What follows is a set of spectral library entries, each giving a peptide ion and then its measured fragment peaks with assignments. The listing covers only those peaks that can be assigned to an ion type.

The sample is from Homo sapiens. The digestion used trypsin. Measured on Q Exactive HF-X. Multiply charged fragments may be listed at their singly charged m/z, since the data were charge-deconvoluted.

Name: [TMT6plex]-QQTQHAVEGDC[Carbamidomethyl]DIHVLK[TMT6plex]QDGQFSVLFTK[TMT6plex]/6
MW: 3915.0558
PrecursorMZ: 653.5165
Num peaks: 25
110.071 91 Imm-H
120.081 100 Imm-F
230.171 76 cleaved tag
376.276 63 y1
477.324 85 y2
569.326 11 b3-H2O
587.336 12 b3
606.383 17 y3-H2O
624.394 61 y3
715.396 49 b4
719.467 12 y4-H2O
737.478 13 y4
824.459 27 a5
852.454 71 b5
895.496 8 a6
923.492 61 b6
1022.560 21 b7
1151.603 16 b8
1208.627 13 b9
1323.652 13 b10
1598.710 59 b12
1711.795 18 b13
1848.855 25 b14
2661.349 9 b19
2846.431 15 b21
Conf.: very strong